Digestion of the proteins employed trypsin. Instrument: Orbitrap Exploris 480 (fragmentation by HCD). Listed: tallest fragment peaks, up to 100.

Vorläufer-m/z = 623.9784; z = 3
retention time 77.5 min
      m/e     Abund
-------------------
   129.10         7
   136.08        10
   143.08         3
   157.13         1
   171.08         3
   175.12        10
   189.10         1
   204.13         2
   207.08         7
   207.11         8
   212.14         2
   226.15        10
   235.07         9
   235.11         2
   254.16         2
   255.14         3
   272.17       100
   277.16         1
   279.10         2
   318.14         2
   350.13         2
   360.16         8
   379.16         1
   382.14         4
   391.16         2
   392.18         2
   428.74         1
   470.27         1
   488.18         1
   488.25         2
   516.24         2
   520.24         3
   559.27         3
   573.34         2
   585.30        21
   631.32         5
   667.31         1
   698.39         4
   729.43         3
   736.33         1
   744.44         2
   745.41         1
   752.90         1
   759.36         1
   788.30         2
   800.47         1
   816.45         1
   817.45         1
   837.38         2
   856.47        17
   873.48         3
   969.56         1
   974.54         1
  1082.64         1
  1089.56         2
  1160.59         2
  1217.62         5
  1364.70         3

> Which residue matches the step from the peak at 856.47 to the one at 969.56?
That is a gap of 113.09, so it matches leucine or isoleucine (L/I) (residue mass 113.08).

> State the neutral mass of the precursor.
Neutral mass = 3 × (m/z − 1.00728) = 1868.913 Da.

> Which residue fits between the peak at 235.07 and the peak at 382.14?
The distance between the peaks is 147.07, which fits the residue mass of phenylalanine (F), 147.07.

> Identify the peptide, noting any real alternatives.
M(ox)SFGADYLIPKPFDPR, 0.99

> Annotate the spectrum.
136.08 is imm Y, 171.08 is b2-CH4SO, 175.12 is y1, 207.08 is a2, 207.11 is int. SF-CO, 226.15 is int. PK, 235.07 is b2, 235.11 is int. SF, 255.14 is y2-NH3, 272.17 is y2, 277.16 is int. YL, 279.10 is int. DY, 318.14 is b3-CH4SO, 350.13 is int. ADY, 360.16 is int. PFD, 382.14 is b3, 391.16 is int. FGAD, 392.18 is int. DYL, 428.74 is y7^2, 470.27 is int. PKPF, 488.25 is int. KPFD, 585.30 is int. PKPFD, 631.32 is y5, 788.30 is b7, 837.38 is b8-CH4SO, 856.47 is y7, 969.56 is y8, 1082.64 is y9

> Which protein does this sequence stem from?
Malate dehydrogenase (Oxaloacetate-decarboxylating) (NADP(+))., Phosphate acetyltransferase (Pden_2224, A1B472), residues 375 to 390.

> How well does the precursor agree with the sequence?
Referenced to the computed m/z of 623.9783, the error is +0.1 ppm.